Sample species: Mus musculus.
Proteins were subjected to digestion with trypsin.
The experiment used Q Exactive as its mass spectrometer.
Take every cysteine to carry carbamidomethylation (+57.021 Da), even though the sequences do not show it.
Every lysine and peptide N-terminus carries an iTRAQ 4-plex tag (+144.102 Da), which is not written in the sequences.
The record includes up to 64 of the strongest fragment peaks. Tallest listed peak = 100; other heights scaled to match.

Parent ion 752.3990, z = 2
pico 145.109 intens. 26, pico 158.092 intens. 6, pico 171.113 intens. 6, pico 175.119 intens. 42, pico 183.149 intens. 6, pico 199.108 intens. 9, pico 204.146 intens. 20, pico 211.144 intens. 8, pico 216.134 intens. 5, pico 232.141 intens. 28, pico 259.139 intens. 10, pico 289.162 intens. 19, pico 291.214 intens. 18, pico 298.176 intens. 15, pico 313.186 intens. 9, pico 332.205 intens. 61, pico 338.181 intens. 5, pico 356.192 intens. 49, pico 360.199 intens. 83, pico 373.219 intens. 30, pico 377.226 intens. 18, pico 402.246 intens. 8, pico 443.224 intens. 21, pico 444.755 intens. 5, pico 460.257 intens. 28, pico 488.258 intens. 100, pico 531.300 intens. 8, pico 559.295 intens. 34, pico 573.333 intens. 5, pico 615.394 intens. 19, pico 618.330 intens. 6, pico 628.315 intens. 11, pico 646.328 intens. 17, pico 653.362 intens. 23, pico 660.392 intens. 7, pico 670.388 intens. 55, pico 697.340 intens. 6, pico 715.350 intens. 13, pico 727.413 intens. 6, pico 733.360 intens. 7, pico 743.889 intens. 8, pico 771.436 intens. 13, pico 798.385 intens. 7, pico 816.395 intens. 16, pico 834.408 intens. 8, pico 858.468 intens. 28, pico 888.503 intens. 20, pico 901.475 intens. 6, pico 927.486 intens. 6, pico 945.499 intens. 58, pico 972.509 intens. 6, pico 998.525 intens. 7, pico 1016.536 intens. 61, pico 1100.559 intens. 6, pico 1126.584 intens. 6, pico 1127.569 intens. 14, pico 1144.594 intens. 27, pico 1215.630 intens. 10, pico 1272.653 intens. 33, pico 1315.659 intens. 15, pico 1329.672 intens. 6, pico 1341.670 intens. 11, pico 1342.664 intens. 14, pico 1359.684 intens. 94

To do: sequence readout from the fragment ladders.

The precursor's neutral mass is 1502.783 Da, given m/z 752.3990 and charge 2+.

Beginning at water plus a proton (19.018), read the y ions from the C-terminus:
y1 175.119: +156.101 = R
y3 373.219: +198.100 = a gap that may be P + T (this step gives no order)
y5 573.333: +200.114 = a gap that may be L/I + S, or T + V (this step gives no order)
y6 670.388: +97.055 = P
y7 771.436: +101.048 = T
y8 858.468: +87.032 = S
y9 945.499: +87.031 = S
y10 1016.536: +71.037 = A
y11 1144.594: +128.058 = Q
y12 1215.630: +71.036 = A
y13 1272.653: +57.023 = G
MH+ minus the last y ion: 231.14 = S with the terminal +144.10

b series from the N-terminal end, starting value H+ (1.007):
b1 232.141: +231.134 = S with the terminal +144.10
b2 289.162: +57.021 = G
b3 360.199: +71.037 = A
b4 488.258: +128.059 = Q
b5 559.295: +71.037 = A
b6 646.328: +87.033 = S
b7 733.360: +87.032 = S
b8 834.408: +101.048 = T
b? 1329.672: +495.264 = residues not identified by this step
Interval from the last b ion to the full peptide (MH+ less H2O): 156.11 = R

Result: SGAQASSTP[gap 200.114][gap 198.100]R, incomplete where a mass is shown.

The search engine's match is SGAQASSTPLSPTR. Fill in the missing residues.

LS weighs 200.116, for the gap of 200.114.
PT weighs 198.100, for the gap of 198.100.
The peptide's calculated mass is 1502.781 Da.

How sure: 0.99
Peak identities:
145.109 → intact tag
158.092 → y1-NH3
171.113 → TP-CO internal
175.119 → y1
183.149 → PL-CO internal
199.108 → TP internal
204.146 → a1
211.144 → PL internal
232.141 → b1
259.139 → y2-NH3
289.162 → b2
298.176 → PLS internal
332.205 → a3
356.192 → y3-NH3
360.199 → b3
373.219 → y3
443.224 → y4-NH3
488.258 → b4
531.300 → a5
559.295 → b5
573.333 → y5
618.330 → a6
628.315 → b6-H2O
646.328 → b6
653.362 → y6-NH3
670.388 → y6
715.350 → b7-H2O
733.360 → b7
743.889 → prec-NH3²⁺
771.436 → y7
816.395 → b8-H2O
834.408 → b8
858.468 → y8
927.486 → y9-H2O
945.499 → y9
998.525 → y10-H2O
1016.536 → y10
1126.584 → y11-H2O
1127.569 → y11-NH3
1144.594 → y11
1215.630 → y12
1272.653 → y13
1329.672 → b13